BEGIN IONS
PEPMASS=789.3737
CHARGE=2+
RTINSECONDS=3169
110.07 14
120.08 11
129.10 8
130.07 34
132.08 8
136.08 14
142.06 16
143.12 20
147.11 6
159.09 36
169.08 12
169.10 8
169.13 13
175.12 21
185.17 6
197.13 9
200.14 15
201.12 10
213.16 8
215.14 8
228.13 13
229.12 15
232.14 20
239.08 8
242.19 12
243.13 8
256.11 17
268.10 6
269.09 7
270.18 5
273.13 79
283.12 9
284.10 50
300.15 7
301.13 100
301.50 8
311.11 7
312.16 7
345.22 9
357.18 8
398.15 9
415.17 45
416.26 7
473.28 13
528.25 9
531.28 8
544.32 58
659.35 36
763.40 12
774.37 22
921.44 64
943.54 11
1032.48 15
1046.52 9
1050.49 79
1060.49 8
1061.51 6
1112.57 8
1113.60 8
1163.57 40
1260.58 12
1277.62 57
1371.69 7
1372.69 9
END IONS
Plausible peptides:
1. NWNIEFDDAGAIGR (99%)
Elemental formula: C69H100N20O23
Calculated mass: 1576.7270 Da
Mass error: +3.7 ppm
Share of listed intensity explained: 70%
Cleavages seen: 12 of 13
Order taken from the database: N1-W2
Assignments: Imm-F = 120.08; Imm-W = 159.09; y1+ = 175.12; int. NI-CO = 200.14; int. IE-CO = 215.14; int. NI = 228.13; y2+ = 232.14; int. IE = 243.13; a2+ = 273.13; b2-H2O+ = 283.12; b2-NH3+ = 284.10; b2+ = 301.13; y3+ = 345.22; int. NIE = 357.18; b3-NH3+ = 398.15; b3+ = 415.17; y4+ = 416.26; y5+ = 473.28; b4+ = 528.25; y6+ = 544.32; y7+ = 659.35; y8+ = 774.37; y9+ = 921.44; y10-H2O+ = 1032.48; y10+ = 1050.49; y11+ = 1163.57; y12-NH3+ = 1260.58; y12+ = 1277.62

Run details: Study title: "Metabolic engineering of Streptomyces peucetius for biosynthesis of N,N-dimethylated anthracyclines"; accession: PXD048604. Origin (species): Streptomyces peucetius subsp. caesius. Enzyme used for proteolysis: trypsin. The spectra come from Q Exactive HF, and fragmentation was by HCD.